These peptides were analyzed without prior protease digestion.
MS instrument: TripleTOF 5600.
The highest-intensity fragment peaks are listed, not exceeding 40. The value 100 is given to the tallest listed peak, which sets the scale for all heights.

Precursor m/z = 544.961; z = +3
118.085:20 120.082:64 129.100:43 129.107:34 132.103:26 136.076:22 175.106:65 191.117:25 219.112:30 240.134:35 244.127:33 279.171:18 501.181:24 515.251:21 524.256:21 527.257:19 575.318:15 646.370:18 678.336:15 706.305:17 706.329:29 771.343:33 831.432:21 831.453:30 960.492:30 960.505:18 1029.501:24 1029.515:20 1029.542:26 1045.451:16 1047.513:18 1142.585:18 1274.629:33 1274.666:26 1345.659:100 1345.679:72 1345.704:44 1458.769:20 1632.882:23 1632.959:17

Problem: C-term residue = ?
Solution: Valine, V.

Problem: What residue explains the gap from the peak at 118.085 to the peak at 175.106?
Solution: The gap is 57.021, which matches glycine (G), residue mass 57.021.

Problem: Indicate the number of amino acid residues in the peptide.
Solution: 16 residues.

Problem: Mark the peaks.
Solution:
118.085 → y1
120.082 → F immonium
175.106 → y2
191.117 → a2
219.112 → b2
515.251 → b10-H2O^2+
524.256 → b10^2+
575.318 → b5
831.432 → b8
960.492 → b9
1029.501 → b10-H2O
1047.513 → b10
1142.585 → b11-H2O
1274.629 → b12
1345.679 → b13
1458.769 → b14

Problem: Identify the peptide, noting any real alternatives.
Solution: FAEKVANAESLNAIGV [very strong]

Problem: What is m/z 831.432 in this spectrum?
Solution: m/z 831.432 corresponds to b8, i.e. the first 8 residues (FAEKVANA), charge 1+.

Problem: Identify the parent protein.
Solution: Transferrin receptor protein 1 (TFRC, P02786), residues 264 to 279.

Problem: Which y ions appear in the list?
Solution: y1 and y2.

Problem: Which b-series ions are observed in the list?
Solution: b2, b5, b8, b9, b10, b12, b13 and b14.